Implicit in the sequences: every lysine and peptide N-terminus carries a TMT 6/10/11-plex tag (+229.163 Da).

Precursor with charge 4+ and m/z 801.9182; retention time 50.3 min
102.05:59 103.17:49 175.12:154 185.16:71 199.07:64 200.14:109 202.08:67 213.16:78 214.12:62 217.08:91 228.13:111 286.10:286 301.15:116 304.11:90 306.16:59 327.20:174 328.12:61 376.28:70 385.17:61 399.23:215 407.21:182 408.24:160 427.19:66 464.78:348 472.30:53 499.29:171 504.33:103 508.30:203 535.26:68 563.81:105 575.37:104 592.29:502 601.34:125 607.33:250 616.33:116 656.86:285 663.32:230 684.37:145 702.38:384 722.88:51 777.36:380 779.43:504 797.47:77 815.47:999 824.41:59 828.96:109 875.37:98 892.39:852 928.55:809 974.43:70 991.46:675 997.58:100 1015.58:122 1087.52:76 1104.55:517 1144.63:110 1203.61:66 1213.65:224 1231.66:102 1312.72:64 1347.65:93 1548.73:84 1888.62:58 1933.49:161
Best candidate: EIETLISESVNLVNSGSVLVDNAGQTMR (prob. 0.90)
Mods: only the fixed ones
Molecular formula: C132[13C]4H231N36[15N]O49S
Theoretical neutral mass: 3203.6547 Da
Share of listed intensity explained: 73%
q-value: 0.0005
Residues whose order the peaks leave open: E1-I2, V10-L12, N14-S15, G16-S17
Assigned peaks:
102.05 59 immonium E
103.17 49 ?
175.12 154 y1
185.16 71 internal LV-CO
199.07 64 internal SE-H2O
200.14 109 internal NL-CO
202.08 67 internal NS
213.16 78 internal LV
214.12 62 internal VN
217.08 91 internal SE
228.13 111 internal NL
286.10 286 internal SES-H2O
301.15 116 internal SVN
304.11 90 internal SES
306.16 59 y2
327.20 174 internal VNL
328.12 61 ?
376.28 70 ?
385.17 61 ?
399.23 215 ?
407.21 182 y3
408.24 160 ?
427.19 66 ?
464.78 348 ?
472.30 53 b2
499.29 171 ?
504.33 103 ?
508.30 203 ?
535.26 68 y4
563.81 105 ?
575.37 104 ?
592.29 502 y5
601.34 125 b3
607.33 250 ?
616.33 116 ?
656.86 285 ?
663.32 230 y6
684.37 145 b4-H2O
702.38 384 b4
722.88 51 ?
777.36 380 y7
779.43 504 ?
797.47 77 b5-H2O
815.47 999 b5
824.41 59 y16++
828.96 109 ?
875.37 98 y8-NH3
892.39 852 y8
928.55 809 b6
974.43 70 y9-NH3
991.46 675 y9
997.58 100 b7-H2O
1015.58 122 b7
1087.52 76 y10-NH3
1104.55 517 y10
1144.63 110 b8
1203.61 66 y11
1213.65 224 b9-H2O
1231.66 102 b9
1312.72 64 b10-H2O
1347.65 93 y13
1548.73 84 y15
1888.62 58 ?
1933.49 161 ?

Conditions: Protease: trypsin. Ion dissociation was performed by HCD.